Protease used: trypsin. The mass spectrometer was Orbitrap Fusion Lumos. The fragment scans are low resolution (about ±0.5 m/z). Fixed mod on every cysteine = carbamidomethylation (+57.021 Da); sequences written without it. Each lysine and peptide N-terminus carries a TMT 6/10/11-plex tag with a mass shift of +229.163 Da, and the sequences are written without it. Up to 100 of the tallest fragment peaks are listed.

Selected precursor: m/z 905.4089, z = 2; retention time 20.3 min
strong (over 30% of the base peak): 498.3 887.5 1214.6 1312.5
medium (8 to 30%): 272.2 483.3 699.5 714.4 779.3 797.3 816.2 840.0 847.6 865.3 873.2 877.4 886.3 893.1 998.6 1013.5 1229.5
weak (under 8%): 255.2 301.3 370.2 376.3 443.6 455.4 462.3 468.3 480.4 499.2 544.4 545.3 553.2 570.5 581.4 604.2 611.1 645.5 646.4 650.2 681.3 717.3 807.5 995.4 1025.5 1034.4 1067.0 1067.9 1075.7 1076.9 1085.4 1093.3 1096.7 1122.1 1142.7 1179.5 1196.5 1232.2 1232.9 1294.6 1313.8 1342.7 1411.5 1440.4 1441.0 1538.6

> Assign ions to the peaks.
272.2	y2 +PR
498.3	y4 +PE
714.4	y6 +TD
1013.5	y9 +PSD
1142.7	y10 +E
1229.5	y11 +S
1342.7	y12 +I
301.3	b1 +A
581.4	b3 +S(ph)I
797.3	b5 +SE
1312.5	b10
1538.6	b12 +PE
370.2	b2-H3PO4
483.3	b3-H3PO4
570.5	b4-H3PO4
699.5	b5-H3PO4
779.3	b5-H2O
877.4	b6-NH3
998.6	b8-H3PO4
1179.5	b9-H2O
1214.6	b10-H3PO4
1294.6	b10-H2O
499.2	y4 iso1

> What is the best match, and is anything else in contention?
AS(ph)ISEPSDTDPEPR
Probability: 99%
Alternative assignments: -

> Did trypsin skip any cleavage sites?
It has none.

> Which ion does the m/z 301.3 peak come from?
You are looking at b1 at m/z 301.3, which corresponds to the first residue (A), charge 1+.

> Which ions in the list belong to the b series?
b1, b3, b5, b10 and b12.

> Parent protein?
Serine/threonine-protein kinase 11-interacting protein (STK11IP, Q8N1F8), residues 386 to 399.